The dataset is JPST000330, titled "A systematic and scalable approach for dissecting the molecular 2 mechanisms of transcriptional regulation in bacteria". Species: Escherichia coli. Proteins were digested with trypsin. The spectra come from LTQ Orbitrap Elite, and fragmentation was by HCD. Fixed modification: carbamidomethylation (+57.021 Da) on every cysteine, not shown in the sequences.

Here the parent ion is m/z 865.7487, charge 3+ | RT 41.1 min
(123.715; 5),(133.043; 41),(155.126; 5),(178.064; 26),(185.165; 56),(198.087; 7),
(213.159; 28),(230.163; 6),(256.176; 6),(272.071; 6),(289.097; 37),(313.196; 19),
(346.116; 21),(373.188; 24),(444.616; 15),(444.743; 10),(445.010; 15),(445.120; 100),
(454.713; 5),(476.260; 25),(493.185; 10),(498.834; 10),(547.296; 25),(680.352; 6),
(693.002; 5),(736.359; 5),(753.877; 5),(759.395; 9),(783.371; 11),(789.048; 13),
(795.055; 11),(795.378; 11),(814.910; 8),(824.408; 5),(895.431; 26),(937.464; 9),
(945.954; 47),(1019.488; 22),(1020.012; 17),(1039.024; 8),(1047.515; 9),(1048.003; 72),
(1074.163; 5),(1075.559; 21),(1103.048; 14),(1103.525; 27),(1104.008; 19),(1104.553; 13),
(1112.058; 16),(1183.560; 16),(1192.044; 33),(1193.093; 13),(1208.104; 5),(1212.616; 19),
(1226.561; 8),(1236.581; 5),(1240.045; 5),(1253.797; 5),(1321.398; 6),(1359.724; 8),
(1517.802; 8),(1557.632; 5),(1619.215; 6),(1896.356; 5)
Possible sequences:
- VICQGFTGSQGTFHSEQAIAYGTK[Label:13C(6)15N(2)] | 99%
PTMs: a heavy SILAC label on K24 | Precursor mass error: -2.8 ppm | Bonds covered: 14 of 23 | Source protein: Succinate--CoA ligase [ADP-forming] subunit alpha (sucD, P0AGF1) | Position in protein: 11-34 | Organism: Escherichia coli | Order not fixed by the main ion series: V1-I2, G8-T12, S15-I19
What each peak is: C(cam) immonium = 133.04, y1 = 155.13, a2 = 185.17, b2 = 213.16, y2 = 256.18, int CQ = 289.10, y3 = 313.20, int CQG = 346.12, b3 = 373.19, y4 = 476.26, int CQGF = 493.19, y5 = 547.30, y12^2+ = 680.35, y17^2+ = 895.43, y18^2+ = 945.95, y19^2+ = 1019.49, y20^2+ = 1048.00, y10 = 1075.56, y21-17^2+ = 1103.53, y22^2+ = 1192.04, y11 = 1212.62, b12 = 1236.58